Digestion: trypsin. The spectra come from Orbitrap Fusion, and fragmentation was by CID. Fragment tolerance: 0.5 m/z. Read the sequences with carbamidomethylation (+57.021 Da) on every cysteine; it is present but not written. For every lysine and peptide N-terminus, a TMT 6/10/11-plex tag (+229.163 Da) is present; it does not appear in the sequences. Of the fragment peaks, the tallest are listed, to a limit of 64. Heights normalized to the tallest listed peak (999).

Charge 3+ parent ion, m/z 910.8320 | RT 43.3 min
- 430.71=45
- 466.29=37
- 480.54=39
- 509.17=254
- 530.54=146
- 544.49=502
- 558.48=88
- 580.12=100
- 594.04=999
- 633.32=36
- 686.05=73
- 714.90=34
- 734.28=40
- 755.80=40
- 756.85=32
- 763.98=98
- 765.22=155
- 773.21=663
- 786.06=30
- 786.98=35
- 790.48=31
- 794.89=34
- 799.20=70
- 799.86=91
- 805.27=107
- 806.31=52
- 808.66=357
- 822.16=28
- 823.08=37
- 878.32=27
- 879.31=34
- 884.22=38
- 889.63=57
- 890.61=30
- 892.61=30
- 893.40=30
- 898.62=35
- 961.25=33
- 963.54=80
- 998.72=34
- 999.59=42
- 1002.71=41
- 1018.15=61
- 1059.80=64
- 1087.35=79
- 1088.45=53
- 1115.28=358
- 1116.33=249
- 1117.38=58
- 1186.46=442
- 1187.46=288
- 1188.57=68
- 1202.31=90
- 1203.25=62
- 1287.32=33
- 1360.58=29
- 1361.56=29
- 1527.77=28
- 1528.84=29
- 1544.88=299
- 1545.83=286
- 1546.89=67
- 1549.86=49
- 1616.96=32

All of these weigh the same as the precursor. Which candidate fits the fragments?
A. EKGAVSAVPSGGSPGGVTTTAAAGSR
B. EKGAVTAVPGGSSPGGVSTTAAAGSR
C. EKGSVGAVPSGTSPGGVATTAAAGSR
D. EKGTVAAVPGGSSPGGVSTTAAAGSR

C
Ion types: b and y; matched: 6 for A, 9 for B, 26 for C and 10 for D.

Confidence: 0.99
Fragment annotation:
ion	m/z
b4^2	430.71
b7^2	544.49
y13^2	558.48
b8^2	594.04
y8	734.28
y18-H2O^2 or y18-NH3^2	763.98
b12^2	765.22
b3	773.21
b13-NH3^2 or b13-H2O^2	799.86
y9	805.27
y9 13C	806.31
b13^2	808.66
y19^2	822.16
y11	961.25
b17^2	963.54
y12	1018.15
b7	1087.35
b7 13C	1088.45
y13	1115.28
y13 13C	1116.33
b8 or y25^2	1186.46
y14	1202.31
y14 13C	1203.25
y16	1360.58
y16 13C	1361.56